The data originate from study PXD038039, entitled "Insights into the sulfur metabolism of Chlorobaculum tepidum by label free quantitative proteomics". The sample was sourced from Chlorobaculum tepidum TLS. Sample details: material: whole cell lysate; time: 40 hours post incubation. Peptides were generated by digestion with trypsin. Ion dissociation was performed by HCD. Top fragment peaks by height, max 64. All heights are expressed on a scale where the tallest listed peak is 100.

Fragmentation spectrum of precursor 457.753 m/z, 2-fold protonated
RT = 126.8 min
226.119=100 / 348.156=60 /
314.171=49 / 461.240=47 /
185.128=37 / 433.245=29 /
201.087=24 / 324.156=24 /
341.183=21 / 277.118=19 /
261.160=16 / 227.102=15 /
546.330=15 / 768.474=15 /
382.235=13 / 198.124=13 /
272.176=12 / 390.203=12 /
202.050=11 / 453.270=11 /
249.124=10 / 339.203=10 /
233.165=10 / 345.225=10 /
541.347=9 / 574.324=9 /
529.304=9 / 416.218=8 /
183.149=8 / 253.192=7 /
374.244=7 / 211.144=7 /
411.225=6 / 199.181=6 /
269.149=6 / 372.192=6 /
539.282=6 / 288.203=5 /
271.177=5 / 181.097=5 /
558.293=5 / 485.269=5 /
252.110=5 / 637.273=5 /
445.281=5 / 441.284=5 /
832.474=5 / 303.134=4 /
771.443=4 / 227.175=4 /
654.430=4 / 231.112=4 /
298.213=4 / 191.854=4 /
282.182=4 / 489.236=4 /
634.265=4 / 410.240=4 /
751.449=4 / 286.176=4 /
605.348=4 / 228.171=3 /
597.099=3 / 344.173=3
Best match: IAEFLPQP
How sure: high
Calculated mass: 913.4909 Da
Source protein: Guanylate kinase (gmk, Q8KFS5)
Residues: 188-195
Order not fixed by the main ion series: I1-A2, P6-P8
Interpreted peaks:
226.119=100 y2-18 / 348.156=60 internal AEF /
314.171=49 b3 / 461.240=47 b4 /
185.128=37 b2 / 433.245=29 a4 /
201.087=24 ? / 324.156=24 y3-17 /
341.183=21 y3 / 277.118=19 ? /
261.160=16 ? / 227.102=15 y2-17 /
546.330=15 a5 / 768.474=15 ? /
382.235=13 ? / 198.124=13 ? /
272.176=12 ? / 390.203=12 internal EFL /
202.050=11 ? / 453.270=11 ? /
249.124=10 ? / 339.203=10 internal LPQ /
233.165=10 ? / 345.225=10 ? /
541.347=9 ? / 574.324=9 b5 /
529.304=9 ? / 416.218=8 ? /
183.149=8 ? / 253.192=7 ? /
374.244=7 ? / 211.144=7 ? /
411.225=6 ? / 199.181=6 ? /
269.149=6 ? / 372.192=6 internal EFL-18 /
539.282=6 ? / 288.203=5 ? /
271.177=5 ? / 181.097=5 ? /
558.293=5 ? / 485.269=5 ? /
252.110=5 ? / 637.273=5 ? /
445.281=5 ? / 441.284=5 ? /
832.474=5 ? / 303.134=4 ? /
771.443=4 ? / 227.175=4 ? /
654.430=4 ? / 231.112=4 ? /
298.213=4 ? / 191.854=4 ? /
282.182=4 ? / 489.236=4 ? /
634.265=4 ? / 410.240=4 ? /
751.449=4 ? / 286.176=4 a3 /
605.348=4 ? / 228.171=3 ? /
597.099=3 ? / 344.173=3 ?